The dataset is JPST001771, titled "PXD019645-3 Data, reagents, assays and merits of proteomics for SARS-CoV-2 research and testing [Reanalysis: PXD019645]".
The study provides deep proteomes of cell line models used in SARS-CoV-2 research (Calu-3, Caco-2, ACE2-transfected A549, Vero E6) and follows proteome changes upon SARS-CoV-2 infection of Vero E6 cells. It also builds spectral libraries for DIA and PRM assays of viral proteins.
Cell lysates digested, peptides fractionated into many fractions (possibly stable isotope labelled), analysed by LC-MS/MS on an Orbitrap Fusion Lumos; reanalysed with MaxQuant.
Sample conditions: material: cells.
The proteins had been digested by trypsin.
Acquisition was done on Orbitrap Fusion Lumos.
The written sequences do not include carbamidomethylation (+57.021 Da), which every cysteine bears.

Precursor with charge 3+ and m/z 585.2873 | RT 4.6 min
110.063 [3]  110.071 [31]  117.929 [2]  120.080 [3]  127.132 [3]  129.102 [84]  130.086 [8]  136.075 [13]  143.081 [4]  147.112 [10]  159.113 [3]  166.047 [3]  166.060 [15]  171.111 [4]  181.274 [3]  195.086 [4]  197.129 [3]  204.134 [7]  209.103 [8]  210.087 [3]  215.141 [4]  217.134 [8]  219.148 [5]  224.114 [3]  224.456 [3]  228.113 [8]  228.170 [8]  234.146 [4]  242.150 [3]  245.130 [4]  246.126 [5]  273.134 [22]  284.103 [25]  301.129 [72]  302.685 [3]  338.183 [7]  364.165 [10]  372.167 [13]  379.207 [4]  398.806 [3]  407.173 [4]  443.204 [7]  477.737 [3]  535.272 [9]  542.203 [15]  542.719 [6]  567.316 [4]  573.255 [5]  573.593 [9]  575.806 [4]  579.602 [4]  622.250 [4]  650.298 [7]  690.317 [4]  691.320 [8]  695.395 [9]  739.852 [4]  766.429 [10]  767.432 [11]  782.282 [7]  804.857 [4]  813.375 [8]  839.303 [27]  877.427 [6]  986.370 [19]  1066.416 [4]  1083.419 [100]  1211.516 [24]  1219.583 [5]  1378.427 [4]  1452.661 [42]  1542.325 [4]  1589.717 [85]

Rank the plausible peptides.
KFVCLNDNIDHNHK (secure)

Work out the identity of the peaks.
1589.717: b13-H2O
129.102: y1-H2O
1452.661: b12-H2O
110.071: immonium H
147.112: y1
535.272: b4
130.086: y1-NH3
813.375: y13++
650.298: y5
877.427: b7
1219.583: b10
804.857: y13-NH3++
579.602: prec-NH3+++
407.173: FVC internal
739.852: y12++
690.317: y11++
120.080: immonium F

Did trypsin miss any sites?
The enzyme failed to cut after K1, giving a count of 1.